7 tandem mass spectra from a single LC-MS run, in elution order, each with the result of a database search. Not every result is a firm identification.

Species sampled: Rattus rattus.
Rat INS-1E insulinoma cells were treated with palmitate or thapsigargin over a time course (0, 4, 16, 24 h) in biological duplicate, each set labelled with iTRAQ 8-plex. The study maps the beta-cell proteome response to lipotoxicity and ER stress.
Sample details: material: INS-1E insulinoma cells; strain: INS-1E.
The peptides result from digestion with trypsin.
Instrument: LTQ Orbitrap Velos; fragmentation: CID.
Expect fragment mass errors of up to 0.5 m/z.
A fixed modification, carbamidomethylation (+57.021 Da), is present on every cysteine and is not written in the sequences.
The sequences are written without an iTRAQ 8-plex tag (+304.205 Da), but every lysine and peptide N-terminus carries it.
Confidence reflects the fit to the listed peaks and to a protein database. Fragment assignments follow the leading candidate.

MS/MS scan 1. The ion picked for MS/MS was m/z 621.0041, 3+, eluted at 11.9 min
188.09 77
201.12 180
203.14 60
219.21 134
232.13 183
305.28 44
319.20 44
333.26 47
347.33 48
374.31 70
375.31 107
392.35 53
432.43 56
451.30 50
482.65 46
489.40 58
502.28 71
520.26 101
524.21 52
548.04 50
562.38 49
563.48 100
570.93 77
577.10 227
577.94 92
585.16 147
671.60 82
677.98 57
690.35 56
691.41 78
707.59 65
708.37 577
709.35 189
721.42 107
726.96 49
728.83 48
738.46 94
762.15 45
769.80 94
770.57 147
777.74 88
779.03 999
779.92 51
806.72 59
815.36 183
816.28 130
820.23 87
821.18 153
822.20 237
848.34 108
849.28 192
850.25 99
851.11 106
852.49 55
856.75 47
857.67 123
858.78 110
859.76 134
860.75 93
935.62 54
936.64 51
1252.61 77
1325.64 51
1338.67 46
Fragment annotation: nothing assigned
Call: unidentified

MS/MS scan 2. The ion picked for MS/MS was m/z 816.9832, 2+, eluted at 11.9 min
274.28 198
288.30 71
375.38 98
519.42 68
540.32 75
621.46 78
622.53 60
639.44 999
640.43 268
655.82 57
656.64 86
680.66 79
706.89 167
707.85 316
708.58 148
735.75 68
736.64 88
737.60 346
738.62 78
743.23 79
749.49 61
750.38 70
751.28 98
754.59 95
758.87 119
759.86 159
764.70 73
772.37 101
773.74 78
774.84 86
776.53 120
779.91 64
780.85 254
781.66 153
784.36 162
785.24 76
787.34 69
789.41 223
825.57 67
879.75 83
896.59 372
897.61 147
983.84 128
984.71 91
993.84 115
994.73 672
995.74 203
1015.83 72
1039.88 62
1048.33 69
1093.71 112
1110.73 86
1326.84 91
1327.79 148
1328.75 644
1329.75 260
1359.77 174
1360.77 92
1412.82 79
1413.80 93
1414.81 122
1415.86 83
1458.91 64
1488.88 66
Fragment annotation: 274.28 [y2 +VR], 540.32 [y4 +HE], 639.44 [y5 +V], 754.59 [y6 +D], 825.57 [y7 +A], 896.59 [y8 +A], 737.60 [b1 +K], 879.75 [b3 +AA], 994.73 [b4 +D], 1093.71 [b5 +V], 1359.77 [b7 +HE], 680.66 [b7^2], 1458.91 [b8 +V], 621.46 [y5-H2O], 640.43 [y5+i], 738.62 [b1+i], 897.61 [y8+i], 995.74 [b4+i], 1360.77 [b7+i]
Call: KAADVHEVR [0.99]
PTMs: only the fixed ones | Share of listed intensity explained: 43%

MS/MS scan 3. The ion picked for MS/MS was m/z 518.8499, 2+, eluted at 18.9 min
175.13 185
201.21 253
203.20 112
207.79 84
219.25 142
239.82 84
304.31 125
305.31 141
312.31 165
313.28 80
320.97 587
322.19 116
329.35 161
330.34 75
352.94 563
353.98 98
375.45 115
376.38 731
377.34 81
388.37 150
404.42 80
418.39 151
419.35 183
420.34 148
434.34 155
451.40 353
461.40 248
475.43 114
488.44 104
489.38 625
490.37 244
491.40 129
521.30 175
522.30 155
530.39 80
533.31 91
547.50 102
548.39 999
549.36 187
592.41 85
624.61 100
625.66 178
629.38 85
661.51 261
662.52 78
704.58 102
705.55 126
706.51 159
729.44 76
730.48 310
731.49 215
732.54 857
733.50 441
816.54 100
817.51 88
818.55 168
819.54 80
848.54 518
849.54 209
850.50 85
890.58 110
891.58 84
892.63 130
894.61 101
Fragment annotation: nothing assigned
Call: none found

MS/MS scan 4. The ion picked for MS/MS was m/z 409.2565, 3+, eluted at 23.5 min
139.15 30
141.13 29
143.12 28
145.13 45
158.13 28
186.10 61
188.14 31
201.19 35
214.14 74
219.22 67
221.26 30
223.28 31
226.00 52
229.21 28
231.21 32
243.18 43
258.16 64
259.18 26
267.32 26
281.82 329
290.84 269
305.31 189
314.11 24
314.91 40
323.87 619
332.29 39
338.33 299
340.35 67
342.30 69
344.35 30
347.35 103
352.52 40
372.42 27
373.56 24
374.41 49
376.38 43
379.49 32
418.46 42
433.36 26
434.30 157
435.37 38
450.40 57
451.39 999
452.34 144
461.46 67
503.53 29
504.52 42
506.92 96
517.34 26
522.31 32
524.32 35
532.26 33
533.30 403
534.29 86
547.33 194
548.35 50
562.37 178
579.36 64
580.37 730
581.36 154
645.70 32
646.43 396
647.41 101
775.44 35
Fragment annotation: nothing assigned
Call: no confident match

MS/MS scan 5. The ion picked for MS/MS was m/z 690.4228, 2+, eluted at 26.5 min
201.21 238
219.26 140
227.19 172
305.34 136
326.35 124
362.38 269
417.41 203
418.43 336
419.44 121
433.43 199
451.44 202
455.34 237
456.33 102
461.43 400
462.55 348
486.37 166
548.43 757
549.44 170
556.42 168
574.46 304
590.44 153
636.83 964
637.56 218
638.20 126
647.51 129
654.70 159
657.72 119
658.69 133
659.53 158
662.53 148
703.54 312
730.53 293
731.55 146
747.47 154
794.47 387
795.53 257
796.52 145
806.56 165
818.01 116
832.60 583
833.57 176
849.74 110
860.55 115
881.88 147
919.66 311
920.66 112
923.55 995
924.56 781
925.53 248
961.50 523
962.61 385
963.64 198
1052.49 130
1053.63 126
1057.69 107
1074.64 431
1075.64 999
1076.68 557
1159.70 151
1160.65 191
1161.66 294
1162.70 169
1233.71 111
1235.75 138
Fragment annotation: 451.44 [y1 +K], 548.43 [y2 +P], 806.56 [y4 +EE], 919.66 [y5 +I], 362.38 [b1 +G], 461.43 [b2 +V], 574.46 [b3 +I], 703.54 [b4 +E], 832.60 [b5 +E], 659.53 [y3-H2O], 556.42 [b3-H2O], 433.43 [a2 or y1-H2O], 549.44 [y2+i], 833.57 [b5+i], 920.66 [y5+i]
Call: GVIEEPK [0.80] / another sequence or form [0.20]

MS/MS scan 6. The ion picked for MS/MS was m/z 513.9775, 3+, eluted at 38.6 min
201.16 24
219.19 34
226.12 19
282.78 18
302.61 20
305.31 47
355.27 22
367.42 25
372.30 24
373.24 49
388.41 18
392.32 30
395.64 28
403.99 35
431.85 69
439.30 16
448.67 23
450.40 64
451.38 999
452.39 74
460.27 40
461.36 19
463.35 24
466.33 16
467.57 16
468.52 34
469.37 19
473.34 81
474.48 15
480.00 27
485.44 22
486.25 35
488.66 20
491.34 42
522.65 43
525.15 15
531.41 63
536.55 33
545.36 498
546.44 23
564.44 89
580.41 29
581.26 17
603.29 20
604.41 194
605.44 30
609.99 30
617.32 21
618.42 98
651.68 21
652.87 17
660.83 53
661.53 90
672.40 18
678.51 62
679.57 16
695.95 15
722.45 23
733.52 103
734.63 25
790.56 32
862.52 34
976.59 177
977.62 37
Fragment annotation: nothing assigned
Call: no confident match

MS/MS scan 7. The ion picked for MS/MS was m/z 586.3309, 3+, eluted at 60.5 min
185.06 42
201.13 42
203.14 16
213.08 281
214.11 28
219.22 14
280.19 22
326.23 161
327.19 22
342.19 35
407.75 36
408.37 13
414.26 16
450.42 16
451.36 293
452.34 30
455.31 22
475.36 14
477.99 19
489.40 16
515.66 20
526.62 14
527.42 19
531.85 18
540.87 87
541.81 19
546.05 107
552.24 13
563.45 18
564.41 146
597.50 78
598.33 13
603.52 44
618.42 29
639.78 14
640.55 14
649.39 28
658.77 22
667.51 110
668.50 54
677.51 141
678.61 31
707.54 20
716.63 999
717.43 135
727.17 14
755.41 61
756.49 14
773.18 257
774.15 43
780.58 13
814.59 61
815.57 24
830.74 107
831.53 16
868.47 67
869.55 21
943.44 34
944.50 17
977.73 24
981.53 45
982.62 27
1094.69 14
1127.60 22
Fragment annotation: 451.36 [y1 +K], 564.41 [y2 +L], 943.44 [y5 +QHN], 814.59 [b4], 407.75 [b4^2], 597.50 [b7^2 +QHN], 649.39 [y8-H2O^2], 452.34 [y1+i], 944.50 [y5+i]
Call: HRESQHNLK [0.85] / another sequence or form [0.15]
PTMs: only the fixed ones | Share of listed intensity explained: 17%